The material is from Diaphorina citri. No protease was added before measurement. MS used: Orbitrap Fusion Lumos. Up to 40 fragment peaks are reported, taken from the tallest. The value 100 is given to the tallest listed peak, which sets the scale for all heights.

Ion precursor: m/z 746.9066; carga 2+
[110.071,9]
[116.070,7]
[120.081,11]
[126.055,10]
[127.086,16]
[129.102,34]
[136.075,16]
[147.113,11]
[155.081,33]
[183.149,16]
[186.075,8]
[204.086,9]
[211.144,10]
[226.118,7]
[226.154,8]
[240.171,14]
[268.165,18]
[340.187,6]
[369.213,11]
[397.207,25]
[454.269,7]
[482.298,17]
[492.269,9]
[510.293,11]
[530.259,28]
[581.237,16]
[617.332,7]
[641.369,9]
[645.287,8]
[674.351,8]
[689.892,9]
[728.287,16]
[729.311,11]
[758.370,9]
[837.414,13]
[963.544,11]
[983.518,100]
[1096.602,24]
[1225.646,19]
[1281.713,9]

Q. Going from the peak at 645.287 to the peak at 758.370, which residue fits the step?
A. The gap comes to 113.083. The residue that fits is leucine or isoleucine (L/I), residue mass 113.084.

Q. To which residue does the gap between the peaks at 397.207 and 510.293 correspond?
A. The step is 113.086; leucine or isoleucine (L/I) has residue mass 113.084 and matches it.

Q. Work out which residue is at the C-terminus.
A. Lysine, K.

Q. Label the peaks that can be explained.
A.
  147.113 y1
  530.259 y4
  645.287 y5
  758.370 y6
  983.518 y8
  1096.602 y9
  1225.646 y10
  155.081 b2
  268.165 b3
  397.207 b4
  510.293 b5
  963.544 b9
  129.102 y1-H2O
  127.086 a2
  240.171 a3
  369.213 a4
  482.298 a5
  183.149 int PI-CO
  211.144 int PI
  226.154 int PK
  340.187 int PIE
  454.269 int PKLD
  617.332 int PKLDY
  674.351 int PKLDYG
  136.075 immonium Y

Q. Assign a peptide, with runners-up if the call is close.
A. GPIELPKLDYGYK (confidence 0.99)